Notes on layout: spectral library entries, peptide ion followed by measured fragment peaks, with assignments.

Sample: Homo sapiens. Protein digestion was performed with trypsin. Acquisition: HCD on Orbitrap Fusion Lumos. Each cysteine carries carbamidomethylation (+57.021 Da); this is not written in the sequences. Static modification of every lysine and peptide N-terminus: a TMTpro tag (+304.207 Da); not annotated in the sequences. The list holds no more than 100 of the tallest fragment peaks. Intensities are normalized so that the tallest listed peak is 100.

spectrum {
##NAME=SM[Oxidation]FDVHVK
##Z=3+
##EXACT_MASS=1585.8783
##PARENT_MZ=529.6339
#m/z	Relative [%]	assignment
110.0715	72.5	imm(H)
120.0811	8.2	imm(F)
166.0613	6.5
178.4062	13.3
178.4128	3.5
209.1398	18.7	internal-VH-CO
220.1082	6.3
230.1704	7.4
232.1772	1.8
233.1804	3.1
237.1348	29.4	internal-VH
261.1396	4.6
263.1029	5.3	internal-FD
290.1842	1.6
305.2148	6.1	whole tag
322.2416	1.9
336.2034	5.9	internal-VHV
343.7268	2.3
344.2280	50.5	y3++
364.2521	3.4	a1
369.1938	5.1
374.2365	2.3
378.2417	2.6
388.2889	3.2
392.2473	7.4	b1
393.7621	15.9	y4++
401.1929	5.0
421.2715	1.7
434.2943	1.3	y1-NH3
450.3184	4.1
451.3210	100.0	y1
464.2547	1.7
473.2603	2.8
475.2845	5.4	b2-CH4SO
487.2577	14.3
496.2540	2.5
502.2987	1.7
505.2592	8.0
508.3016	21.6	precursor-CH4SO+++
519.2568	11.1	b6++
524.8107	1.7	y6++
526.3122	1.9
527.3124	2.1
532.3300	1.8
536.7918	2.5
539.2828	16.2	b2
549.3862	4.2
550.3893	96.6	y2
553.3204	4.4
560.3735	2.4
566.3273	1.6
568.3423	9.1
584.8013	1.6
609.8450	2.4
622.3531	4.0	b3-CH4SO
625.3806	1.4
626.3804	1.5
631.3981	1.4
639.3787	2.0
647.3668	1.8
665.3956	1.5
672.3738	1.4
672.8712	1.6
675.8796	1.6
680.8845	3.3
681.3813	9.8
681.8802	11.2
683.3851	7.0
683.8861	7.8
684.3883	8.9
686.3511	4.3	b3
687.4481	28.5	y3
713.3813	3.1
713.8791	3.6
715.8865	2.5
716.3882	3.5
716.8557	1.3
736.3771	3.5
737.3797	80.5	b4-CH4SO
783.3676	1.8	b4-H2O
786.5163	5.2	y4
800.3758	2.5
801.3777	53.8	b4
808.4534	5.9
835.4450	1.9
836.4478	42.1	b5-CH4SO
872.4513	4.8	a5
882.4370	1.5	b5-H2O
900.4460	36.5	b5
901.5436	3.0	y5
973.5070	4.2	b6-CH4SO
1037.5042	1.7	b6
1048.6108	2.0	y6
1072.5735	1.6	b7-CH4SO
1200.6135	3.1
1202.6113	2.5
1208.6338	2.5
1210.6390	2.0
1212.6482	3.7
1214.6487	1.8
}
Confidence in the match: near certain

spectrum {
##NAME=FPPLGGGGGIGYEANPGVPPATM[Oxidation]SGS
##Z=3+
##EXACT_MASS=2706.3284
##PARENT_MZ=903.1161
#m/z	Relative [%]	assignment
120.0808	1.8	imm(F)
136.0756	4.7	imm(Y)
155.0814	4.7
167.1179	1.5
178.4074	100.0
178.4138	4.3
178.4165	2.8
193.0969	3.1
195.1125	1.4
212.1026	2.7
221.0917	2.3
226.1548	4.1
229.0927	1.7	internal-GGGG
235.0744	1.5
249.0905	1.7
254.1498	2.5	internal-PGV
266.1496	5.4	internal-PPA
271.1650	4.0
286.1140	1.6
293.1128	1.4
305.2140	1.8	whole tag
323.1713	1.6
323.2248	1.9
323.6977	1.8
339.1660	1.8
349.1867	2.5
350.1342	1.9	internal-GYE
367.1973	3.1	internal-PPAT
380.7394	1.4
408.7506	3.0
410.2406	1.6
419.2585	1.6
424.2879	3.8	a1
437.2614	3.7
450.2340	2.3
451.3206	2.6
452.2831	27.0	b1
465.2465	2.5
465.7716	5.0
494.2823	10.3
514.2343	1.6	internal-PPATM[Oxidation]
522.7936	10.0
532.3412	2.0
536.2809	1.8
549.3363	1.9	b2
564.3138	5.7
579.3356	4.2
593.3036	3.3
598.3544	1.4
600.3418	1.8
601.2651	1.9	internal-PPATM[Oxidation]S
602.2768	2.7	y7-CH4SO
607.8483	2.4
608.3478	3.8
666.2760	2.5	y7
678.3923	2.0
681.3194	4.4
692.3718	5.7
699.3304	27.6	y8-CH4SO
706.3878	3.7
745.3184	6.1	y8-H2O
759.4727	8.4	b4
763.3285	45.3	y8
763.3817	1.6
763.4105	2.3
790.4100	9.5
816.4938	3.5	b5
846.5091	1.6
847.5076	1.9
873.5168	2.2	b6
875.4988	2.5
915.4631	2.7
929.2654	2.0
930.5363	2.3	b7
952.4751	1.7	y11-CH4SO
977.5049	7.1
987.5580	3.2	b8
1011.4902	2.0
1016.4725	3.8	y11
1036.9995	1.8
1044.5792	16.1	b9
1055.5098	2.1
1055.5837	1.5
1056.5166	2.3
1076.5724	2.3
1126.5503	1.7
1129.6627	1.9	a10
1157.6642	7.4	b10
1179.5913	1.8
1214.6841	5.5	b11
1240.5963	4.0
1243.4777	1.7
1377.7535	1.7	b12
1378.7570	2.2	b12 13C
1506.7831	2.3	b13
1507.7878	2.5	b13 13C
1577.8304	1.9	b14
1691.8717	3.5	b15
1821.3729	3.8
1886.6975	1.5
}
Confidence in the match: very likely